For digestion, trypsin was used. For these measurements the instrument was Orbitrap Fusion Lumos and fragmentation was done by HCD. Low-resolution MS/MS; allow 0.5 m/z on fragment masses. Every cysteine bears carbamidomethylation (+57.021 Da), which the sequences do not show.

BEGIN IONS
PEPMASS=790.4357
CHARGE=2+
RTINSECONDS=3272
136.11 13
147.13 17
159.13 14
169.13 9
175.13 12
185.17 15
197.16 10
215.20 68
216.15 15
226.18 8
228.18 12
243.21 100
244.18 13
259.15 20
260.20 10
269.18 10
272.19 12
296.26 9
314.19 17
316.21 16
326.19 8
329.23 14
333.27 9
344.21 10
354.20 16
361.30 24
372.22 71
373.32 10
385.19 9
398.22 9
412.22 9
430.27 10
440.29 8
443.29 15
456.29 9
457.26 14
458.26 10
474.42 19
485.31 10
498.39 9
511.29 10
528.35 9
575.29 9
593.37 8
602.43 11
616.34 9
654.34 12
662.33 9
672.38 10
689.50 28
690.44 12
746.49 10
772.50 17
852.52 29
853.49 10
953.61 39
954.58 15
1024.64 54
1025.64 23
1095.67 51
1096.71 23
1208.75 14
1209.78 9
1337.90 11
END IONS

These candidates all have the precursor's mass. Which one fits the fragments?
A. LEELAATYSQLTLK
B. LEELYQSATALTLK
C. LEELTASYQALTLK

Select A (LEELAATYSQLTLK).

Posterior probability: 0.99
Matched peaks:
136.11	immonium Y
147.13	y1
215.20	a2
243.21	b2
344.21	a3
354.20	b3-H2O
361.30	y3
372.22	b3
373.32	b3 isotope
457.26	a4 or y4-NH3
474.42	y4
485.31	b4
528.35	a5
602.43	y5
689.50	y6
690.44	y6 isotope
852.52	y7
853.49	y7 isotope
953.61	y8
954.58	y8 isotope
1024.64	y9
1025.64	y9 isotope
1095.67	y10
1096.71	y10 isotope
1208.75	y11
1209.78	y11 isotope
1337.90	y12